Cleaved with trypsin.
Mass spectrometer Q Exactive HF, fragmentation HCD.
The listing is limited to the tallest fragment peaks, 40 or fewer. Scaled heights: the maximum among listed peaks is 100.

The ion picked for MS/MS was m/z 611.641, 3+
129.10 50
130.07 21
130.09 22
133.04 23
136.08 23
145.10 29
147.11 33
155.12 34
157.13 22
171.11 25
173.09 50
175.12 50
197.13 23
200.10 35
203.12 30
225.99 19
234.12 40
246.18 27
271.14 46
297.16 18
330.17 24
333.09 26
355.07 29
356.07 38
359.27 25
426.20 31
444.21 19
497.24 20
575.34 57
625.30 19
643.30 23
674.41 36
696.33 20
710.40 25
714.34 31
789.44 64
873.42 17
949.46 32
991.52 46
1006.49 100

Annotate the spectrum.
y1 (147.11), y2 (246.18), y3 (359.27), y5 (575.34), y6 (674.41), y7 (789.44), y8 (949.46), y9 (1006.49), b2 (173.09), b7 (643.30), b8 (714.34), y1-H2O (129.10), y1-NH3 (130.09), b5-NH3 (426.20), b6-NH3 (497.24), b7-H2O (625.30), b8-H2O (696.33), a2 (145.10), IG internal (171.11), AQ internal (200.10), AAQ internal (271.14), SEI internal (330.17), GC(cam)D internal (333.09), immonium C(cam) (133.04)

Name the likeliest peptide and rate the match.
* TAAQAAEAIGC(cam)DVSEIVK: confident, 99%

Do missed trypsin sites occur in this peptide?
No, none.

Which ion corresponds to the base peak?
The peak at m/z 1006.49 belongs to y9, i.e. the last 9 residues (GCDVSEIVK), charge 1+.